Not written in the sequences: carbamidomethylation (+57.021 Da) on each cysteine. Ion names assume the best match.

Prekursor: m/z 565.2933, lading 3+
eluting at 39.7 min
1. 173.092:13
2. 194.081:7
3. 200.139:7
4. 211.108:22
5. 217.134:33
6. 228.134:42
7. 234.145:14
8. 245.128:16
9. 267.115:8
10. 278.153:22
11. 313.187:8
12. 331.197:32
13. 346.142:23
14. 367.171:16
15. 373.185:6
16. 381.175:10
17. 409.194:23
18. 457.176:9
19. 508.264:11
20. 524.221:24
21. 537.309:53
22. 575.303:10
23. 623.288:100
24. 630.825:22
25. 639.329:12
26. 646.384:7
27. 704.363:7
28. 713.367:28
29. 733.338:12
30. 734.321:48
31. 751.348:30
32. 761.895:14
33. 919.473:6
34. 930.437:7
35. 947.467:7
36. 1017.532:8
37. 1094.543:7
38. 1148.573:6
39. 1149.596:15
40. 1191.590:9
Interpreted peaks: b2 173.09, y2 234.15, y3-H2O 313.19, y3 331.20, y10^2 575.30, y11-NH3^2 630.83, y11^2 639.33, y10 1149.60
Peptide candidates:
1. ATPFQGLEERPHPSK (probable)
Modified residues: none
Formula: C75H116N22O23
Monoisotopic mass: 1692.8584 Da
Bond coverage: 5 of 14
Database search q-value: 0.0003
Protein: Carboxypeptidase N subunit 2 (zgc:153913, A0A1S3QZ02)
Taxon: Salmo salar

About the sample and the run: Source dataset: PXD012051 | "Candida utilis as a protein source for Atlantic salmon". The sample comes from Salmo salar. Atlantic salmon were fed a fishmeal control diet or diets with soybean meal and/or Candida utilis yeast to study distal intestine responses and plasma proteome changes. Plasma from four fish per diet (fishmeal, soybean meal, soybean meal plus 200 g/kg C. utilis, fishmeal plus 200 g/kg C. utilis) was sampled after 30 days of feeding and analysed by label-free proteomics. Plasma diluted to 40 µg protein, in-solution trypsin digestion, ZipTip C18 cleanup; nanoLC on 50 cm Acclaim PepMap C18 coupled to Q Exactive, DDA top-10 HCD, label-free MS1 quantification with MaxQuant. enzyme=trypsin. The instrument in this experiment was Q Exactive.